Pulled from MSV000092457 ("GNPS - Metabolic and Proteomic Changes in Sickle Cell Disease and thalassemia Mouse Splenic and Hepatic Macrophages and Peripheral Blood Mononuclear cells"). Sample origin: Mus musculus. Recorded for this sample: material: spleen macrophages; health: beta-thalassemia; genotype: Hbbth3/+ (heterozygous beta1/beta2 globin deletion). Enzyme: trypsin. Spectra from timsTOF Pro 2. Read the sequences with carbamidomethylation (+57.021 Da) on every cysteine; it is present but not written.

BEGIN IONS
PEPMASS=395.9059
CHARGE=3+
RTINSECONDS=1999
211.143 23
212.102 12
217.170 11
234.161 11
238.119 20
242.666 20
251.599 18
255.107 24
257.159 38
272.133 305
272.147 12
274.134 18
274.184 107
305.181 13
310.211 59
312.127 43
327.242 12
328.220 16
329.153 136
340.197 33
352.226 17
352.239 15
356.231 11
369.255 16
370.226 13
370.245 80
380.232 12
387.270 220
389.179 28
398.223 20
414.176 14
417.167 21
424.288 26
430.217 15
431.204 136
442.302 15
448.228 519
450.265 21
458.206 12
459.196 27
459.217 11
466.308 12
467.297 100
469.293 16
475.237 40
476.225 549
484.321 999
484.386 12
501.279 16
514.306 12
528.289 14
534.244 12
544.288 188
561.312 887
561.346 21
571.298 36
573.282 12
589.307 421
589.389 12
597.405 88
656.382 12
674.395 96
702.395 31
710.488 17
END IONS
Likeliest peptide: IITRIQAQSR (prob. 0.65)
Ion assignments: {"589.307": "y5", "702.395": "y6", "328.220": "b3", "484.321": "b4", "242.666": "b4++", "597.405": "b5", "571.298": "y5-H2O", "310.211": "b3-H2O", "466.308": "b4-H2O", "467.297": "b4-NH3"}